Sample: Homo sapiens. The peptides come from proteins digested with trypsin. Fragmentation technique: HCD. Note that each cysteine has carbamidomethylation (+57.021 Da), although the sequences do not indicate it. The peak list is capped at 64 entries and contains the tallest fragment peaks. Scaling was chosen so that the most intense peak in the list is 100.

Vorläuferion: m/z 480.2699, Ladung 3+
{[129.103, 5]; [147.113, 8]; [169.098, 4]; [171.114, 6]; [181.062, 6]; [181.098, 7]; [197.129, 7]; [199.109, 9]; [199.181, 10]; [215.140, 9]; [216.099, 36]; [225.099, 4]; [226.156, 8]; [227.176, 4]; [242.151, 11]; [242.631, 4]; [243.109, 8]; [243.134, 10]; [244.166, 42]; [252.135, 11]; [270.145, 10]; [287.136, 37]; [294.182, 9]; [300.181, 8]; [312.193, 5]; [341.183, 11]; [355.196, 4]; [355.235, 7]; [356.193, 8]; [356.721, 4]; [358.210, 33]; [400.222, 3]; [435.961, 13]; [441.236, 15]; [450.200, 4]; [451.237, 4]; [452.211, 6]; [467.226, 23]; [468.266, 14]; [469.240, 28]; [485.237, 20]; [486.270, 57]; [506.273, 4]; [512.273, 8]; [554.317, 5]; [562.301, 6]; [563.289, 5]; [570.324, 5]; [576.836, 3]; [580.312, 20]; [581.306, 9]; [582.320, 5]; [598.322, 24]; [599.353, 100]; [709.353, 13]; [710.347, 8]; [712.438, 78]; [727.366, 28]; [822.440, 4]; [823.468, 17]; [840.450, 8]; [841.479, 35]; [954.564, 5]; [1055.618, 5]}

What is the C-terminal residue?
Lysine [K].

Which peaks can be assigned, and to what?
129.103 = y1-H2O; 147.113 = y1; 169.098 = internal AP; 171.114 = internal PT-CO; 181.098 = internal PT-H2O; 197.129 = internal TL-H2O; 199.109 = internal PT; 199.181 = internal LL-CO; 215.140 = internal TL; 216.099 = b2; 226.156 = y2-H2O; 227.176 = internal LL; 242.151 = internal LQ; 243.109 = internal QN; 243.134 = internal LE; 244.166 = y2; 252.135 = internal APT-H2O; 270.145 = internal APT; 287.136 = b3; 294.182 = internal PTL-H2O; 300.181 = y5^2; 312.193 = internal PTL; 341.183 = y3-NH3; 355.235 = internal LLQ; 356.193 = internal LQN; 356.721 = y6^2; 358.210 = y3; 441.236 = internal PTLE; 467.226 = b5-H2O; 469.240 = y4-NH3; 485.237 = b5; 486.270 = y4; 554.317 = internal PTLEL; 570.324 = a6; 576.836 = y10^2; 580.312 = b6-H2O; 598.322 = b6; 599.353 = y5; 709.353 = b7-H2O; 712.438 = y6; 727.366 = b7; 822.440 = b8-H2O; 823.468 = y7-H2O; 840.450 = b8; 841.479 = y7; 954.564 = y8; 1055.618 = y9

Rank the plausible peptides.
SQAPTLELLQNPK [very high, 99%]